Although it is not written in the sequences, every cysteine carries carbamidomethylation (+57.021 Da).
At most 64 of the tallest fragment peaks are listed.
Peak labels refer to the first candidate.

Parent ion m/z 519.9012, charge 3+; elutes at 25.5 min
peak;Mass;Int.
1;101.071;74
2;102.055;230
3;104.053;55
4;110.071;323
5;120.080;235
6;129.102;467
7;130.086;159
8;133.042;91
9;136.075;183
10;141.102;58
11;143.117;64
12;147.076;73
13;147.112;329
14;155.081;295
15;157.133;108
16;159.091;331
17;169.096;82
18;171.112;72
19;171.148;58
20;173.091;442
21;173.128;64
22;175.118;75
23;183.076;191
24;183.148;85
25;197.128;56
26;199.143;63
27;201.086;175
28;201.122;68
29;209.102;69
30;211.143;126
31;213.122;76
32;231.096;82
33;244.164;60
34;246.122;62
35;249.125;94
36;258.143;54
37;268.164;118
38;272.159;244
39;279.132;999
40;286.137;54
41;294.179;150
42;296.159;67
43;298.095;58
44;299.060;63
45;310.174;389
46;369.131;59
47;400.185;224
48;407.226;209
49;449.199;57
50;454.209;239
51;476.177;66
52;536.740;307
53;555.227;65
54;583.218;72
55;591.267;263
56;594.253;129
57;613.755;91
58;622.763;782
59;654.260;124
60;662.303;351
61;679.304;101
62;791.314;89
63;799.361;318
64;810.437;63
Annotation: 102.055 is a1; 110.071 is immonium H; 120.080 is immonium F; 129.102 is y1-18; 130.086 is y1-17; 133.042 is immonium C(cam); 143.117 is int. IG-28; 147.112 is y1; 159.091 is immonium W; 171.112 is int. IG; 173.091 is a2; 183.076 is b2-18; 201.086 is b2; 209.102 is int. HA; 286.137 is int. IGD; 294.179 is y2; 296.159 is b3-18; 298.095 is int. HC; 369.131 is int. AHC; 400.185 is y6^2; 454.209 is y3; 536.740 is y8^2; 591.267 is y4; 594.253 is y9^2; 613.755 is y10-18^2; 622.763 is y10^2; 662.303 is y5; 679.304 is y11^2; 799.361 is y6
Best hit: EAIGDSWHAHCFK
Certainty: very high, 99%
Modifications: only the fixed ones
Theoretical neutral mass: 1556.6830 Da
Mass error: -0.8 ppm
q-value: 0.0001
Protein: PDZ and LIM domain protein 5-like isoform X2 (LOC116308055, A0A6P8J3P7)
Neutral mass: 1556.682 Da
Termini: one end was not made by the enzyme
Order not fixed by the main ion series: E1-A2, S6-W7

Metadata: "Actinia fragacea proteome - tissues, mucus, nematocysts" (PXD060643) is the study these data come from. The biological material was derived from Actinia fragacea. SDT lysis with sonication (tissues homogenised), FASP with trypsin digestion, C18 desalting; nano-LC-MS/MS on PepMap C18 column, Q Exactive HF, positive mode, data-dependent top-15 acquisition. Sample details: extract: SDT buffer protein extract, trypsin digest. The protease here was trypsin. Peptides were fragmented with HCD and the spectra were recorded on Q Exactive HF.